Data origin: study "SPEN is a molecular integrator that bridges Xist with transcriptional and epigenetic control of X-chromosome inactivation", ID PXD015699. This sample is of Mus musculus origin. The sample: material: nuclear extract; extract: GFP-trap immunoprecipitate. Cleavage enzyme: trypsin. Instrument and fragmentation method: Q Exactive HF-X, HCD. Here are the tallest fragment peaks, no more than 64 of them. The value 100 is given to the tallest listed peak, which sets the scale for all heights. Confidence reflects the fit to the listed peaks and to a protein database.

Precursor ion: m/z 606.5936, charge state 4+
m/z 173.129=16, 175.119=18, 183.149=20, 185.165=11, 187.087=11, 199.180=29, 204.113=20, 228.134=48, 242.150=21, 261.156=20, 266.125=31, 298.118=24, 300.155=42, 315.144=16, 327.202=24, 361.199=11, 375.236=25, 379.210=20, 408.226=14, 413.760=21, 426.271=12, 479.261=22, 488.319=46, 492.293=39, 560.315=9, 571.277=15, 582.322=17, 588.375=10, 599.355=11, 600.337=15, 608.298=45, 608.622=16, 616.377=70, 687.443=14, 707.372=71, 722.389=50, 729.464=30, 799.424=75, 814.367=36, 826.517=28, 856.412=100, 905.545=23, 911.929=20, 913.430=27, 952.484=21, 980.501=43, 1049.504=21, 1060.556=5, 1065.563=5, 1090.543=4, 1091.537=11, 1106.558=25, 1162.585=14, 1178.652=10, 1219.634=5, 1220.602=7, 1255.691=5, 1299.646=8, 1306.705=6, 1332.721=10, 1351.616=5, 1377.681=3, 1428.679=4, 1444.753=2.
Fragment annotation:
799.42	b16(2+)
616.38	y5
722.39	b14(2+)
488.32	y4
492.29	b4
266.13	b2
729.46	y6
826.52	y7
375.24	y3
413.76	y7(2+)
379.21	b3
175.12	y1
599.36	y5-NH3
361.20	b3-H2O
Rank 1: HQLLPLVADRAGGDPGPLQLLSR [0.90]
PTMs: none
Molecular formula: C107H179N33O31
Calculated mass: 2422.3445 Da
Precursor error: +0.3 ppm
Matched intensity: 33%
Bond coverage: 10 of 22
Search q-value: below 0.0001
Organism: Mus musculus
Precursor neutral mass: 2422.345 Da
Stretches of unproven order: H1-Q2, P5-D14, P15-G16, L21-S22